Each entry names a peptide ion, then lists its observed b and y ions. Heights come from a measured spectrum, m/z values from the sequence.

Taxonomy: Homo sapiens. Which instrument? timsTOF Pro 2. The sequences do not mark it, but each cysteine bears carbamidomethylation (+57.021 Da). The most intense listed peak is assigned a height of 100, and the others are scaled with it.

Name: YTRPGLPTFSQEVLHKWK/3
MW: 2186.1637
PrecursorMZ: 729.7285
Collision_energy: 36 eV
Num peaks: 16
333.19 56 y2
577.82 100 y9²⁺
598.35 32 y4
688.38 51 b6
689.34 89 b12²⁺
711.43 67 y5
750.40 91 y12²⁺
810.50 49 y6
863.95 80 b15²⁺
886.48 41 b8
928.00 64 b16²⁺
939.54 79 y7
1067.60 37 y8
1120.58 52 b10
1154.63 45 y9
1377.68 42 b12

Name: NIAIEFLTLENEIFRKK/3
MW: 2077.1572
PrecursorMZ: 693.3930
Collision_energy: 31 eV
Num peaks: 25
228.13 8 b2
275.21 7 y2
299.17 23 b3
412.26 10 b4
431.31 4 y3
467.78 9 y7²⁺
541.30 7 b5
578.38 5 y4
588.84 10 y9²⁺
639.36 6 y10²⁺
691.46 4 y5
695.91 15 y11²⁺
769.44 9 y12²⁺
801.45 3 b7
820.50 4 y6
833.96 39 y13²⁺
890.50 58 y14²⁺
926.02 100 y15²⁺
934.55 4 y7
982.56 7 y16²⁺
1063.59 8 y8
1176.67 4 y9
1277.72 3 y10
1390.81 3 y11
1537.87 3 y12

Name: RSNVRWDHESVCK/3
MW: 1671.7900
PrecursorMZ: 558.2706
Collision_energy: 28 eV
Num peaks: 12
307.14 41 y2
307.18 100 b5²⁺
457.73 74 b7²⁺
493.24 41 y4
590.78 38 b9²⁺
622.29 50 y5
634.30 58 b10²⁺
683.83 70 b11²⁺
715.34 51 y11²⁺
759.35 39 y6
763.85 45 b12²⁺
914.46 28 b7

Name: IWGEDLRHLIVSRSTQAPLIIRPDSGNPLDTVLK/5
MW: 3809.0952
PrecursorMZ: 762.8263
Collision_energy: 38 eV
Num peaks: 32
260.20 44 y2
300.17 15 b2
359.27 44 y3
393.24 74 y7²⁺
450.26 39 y8²⁺
460.31 31 y4
504.26 43 b8²⁺
560.80 39 b9²⁺
575.34 46 y5
601.26 26 b5
688.42 21 y6
762.92 83 y14²⁺
785.48 37 y7
819.46 100 y15²⁺
831.96 65 b14²⁺
870.45 30 b7
876.01 11 y16²⁺
882.48 16 b15²⁺
924.53 44 y17²⁺
946.51 46 b16²⁺
956.54 89 y9
960.05 35 y18²⁺
982.03 48 b17²⁺
1007.51 17 b8
1043.57 48 y10
1074.60 46 y20²⁺
1087.10 70 b19²⁺
1120.59 33 b9
1200.18 42 b21²⁺
1239.69 39 y23²⁺
1255.65 17 y12
1419.77 32 b12

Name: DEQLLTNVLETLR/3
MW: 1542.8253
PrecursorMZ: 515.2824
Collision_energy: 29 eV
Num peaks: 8
259.65 76 y4²⁺
316.19 71 y5²⁺
365.73 55 y6²⁺
518.29 62 y4
631.38 80 y5
730.45 41 y6
814.39 100 b7
913.46 6 b8

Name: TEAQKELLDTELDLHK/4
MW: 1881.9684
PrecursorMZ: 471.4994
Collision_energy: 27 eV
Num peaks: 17
397.26 73 y3
430.19 58 b4
512.28 70 y4
558.29 56 b5
565.29 61 b10²⁺
625.37 37 y5
663.35 52 y11²⁺
687.33 100 b6
727.40 49 y12²⁺
754.41 56 y6
791.43 71 y13²⁺
800.41 62 b14²⁺
800.41 70 b7
855.46 56 y7
913.50 68 b8
970.48 42 y8
1325.69 55 y11

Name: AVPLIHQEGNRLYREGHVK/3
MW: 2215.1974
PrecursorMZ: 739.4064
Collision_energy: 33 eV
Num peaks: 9
268.17 50 b3
381.25 65 b4
729.38 85 y12²⁺
861.94 83 y14²⁺
888.49 56 b8
918.48 87 y15²⁺
975.03 79 y16²⁺
986.02 64 b17²⁺
1023.55 100 y17²⁺

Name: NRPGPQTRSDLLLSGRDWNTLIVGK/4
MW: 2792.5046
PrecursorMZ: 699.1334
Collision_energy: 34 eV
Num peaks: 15
303.20 85 y3
325.67 87 b6²⁺
416.29 73 y4
523.29 55 y9²⁺
555.28 100 b10²⁺
611.82 59 b11²⁺
630.42 77 y6
650.34 57 b6
668.36 93 b12²⁺
842.99 59 y15²⁺
930.54 8 y8
944.02 62 y17²⁺
994.52 60 b9
1045.57 34 y9
1295.70 37 b23²⁺

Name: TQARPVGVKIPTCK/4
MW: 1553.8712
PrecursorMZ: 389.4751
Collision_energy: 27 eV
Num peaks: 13
230.11 43 b2
253.13 46 y4²⁺
307.14 35 y2
408.19 42 y3
457.25 22 b4
501.29 3 y9²⁺
505.24 100 y4
618.33 23 y5
663.39 28 y12²⁺
710.39 26 b7
746.42 29 y6
809.46 24 b8
1001.58 22 y9

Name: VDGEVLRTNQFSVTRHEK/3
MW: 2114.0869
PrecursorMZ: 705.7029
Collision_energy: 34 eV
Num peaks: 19
272.12 45 b3
276.16 19 y2
401.17 57 b4
556.79 52 b10²⁺
630.32 38 b11²⁺
670.36 36 y5
769.42 20 b7
769.43 39 y6
851.95 74 b15²⁺
856.46 100 y7
857.97 57 y14²⁺
922.49 55 y15²⁺
951.00 66 y16²⁺
985.00 53 b17²⁺
1003.53 16 y8
1008.52 41 y17²⁺
1131.59 34 y9
1259.64 48 b11
1346.67 29 b12

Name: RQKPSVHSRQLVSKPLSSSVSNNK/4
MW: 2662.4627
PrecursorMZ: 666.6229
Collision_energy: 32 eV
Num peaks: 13
261.16 52 y2
462.23 99 y4
516.77 88 y10²⁺
561.30 58 y5
659.38 93 b11²⁺
708.91 98 b12²⁺
735.36 75 y7
752.43 70 b13²⁺
816.48 100 b14²⁺
822.40 78 y8
935.48 63 y9
1032.53 40 y10
1247.66 88 y12